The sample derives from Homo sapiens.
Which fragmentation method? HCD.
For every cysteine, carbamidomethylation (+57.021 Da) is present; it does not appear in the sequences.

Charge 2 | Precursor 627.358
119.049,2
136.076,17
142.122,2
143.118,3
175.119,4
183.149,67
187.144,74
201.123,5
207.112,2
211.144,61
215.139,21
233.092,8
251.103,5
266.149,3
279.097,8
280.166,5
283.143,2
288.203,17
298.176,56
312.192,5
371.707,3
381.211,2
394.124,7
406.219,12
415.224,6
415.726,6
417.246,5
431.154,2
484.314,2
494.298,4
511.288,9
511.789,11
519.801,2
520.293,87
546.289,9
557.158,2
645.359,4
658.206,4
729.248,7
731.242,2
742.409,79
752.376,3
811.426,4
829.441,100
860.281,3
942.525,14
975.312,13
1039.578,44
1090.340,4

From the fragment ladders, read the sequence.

Precursor neutral mass is 1252.701 Da (m/z 627.358, charge state 2+).

y series, C-terminal residue first, counted from water plus a proton (19.018):
y1 175.119: +156.101 = R
y2 288.203: +113.084 = L/I
y3 417.246: +129.043 = E
y4 546.289: +129.043 = a mass that would fit E
y5 645.359: +99.070 = V
y6 742.409: +97.050 = P
y7 829.441: +87.032 = S
y8 942.525: +113.084 = L/I
y9 1039.578: +97.053 = P
Final y -> MH+: 214.13 = a gap (could be L/I + T, in either order)

b series (read from the N-terminus; start 1.007, a proton):
b2 215.139: +214.132 = a gap (could be L/I + T, in either order)
b3 312.192: +97.053 = P

These steps get as far as (214.132 Da)PLSPV(129.043 Da)ELR, leaving the gaps open. L stands for leucine or isoleucine, which have the same mass.

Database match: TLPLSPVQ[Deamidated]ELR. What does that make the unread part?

The gap of 214.132 is TL, calculated 214.132.
The gap of 129.043 is Q[Deamidated], calculated 129.043.
The whole peptide comes to 1252.703 Da, against 1252.701 measured.

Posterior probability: 99%
Ions assigned:
- 175.119: y1
- 183.149: internal LP-28
- 187.144: a2
- 201.123: internal LS
- 211.144: internal LP
- 215.139: b2
- 280.166: internal PLS-18
- 288.203: y2
- 298.176: internal PLS
- 312.192: b3
- 371.707: y6^2
- 406.219: y7-18^2
- 415.224: y7^2
- 415.726: y7^2+i
- 417.246: y3
- 494.298: b5-18
- 511.288: y9-18^2
- 511.789: y9-18^2+i
- 520.293: y9^2
- 546.289: y4
- 645.359: y5
- 742.409: y6
- 811.426: y7-18
- 829.441: y7
- 942.525: y8
- 1039.578: y9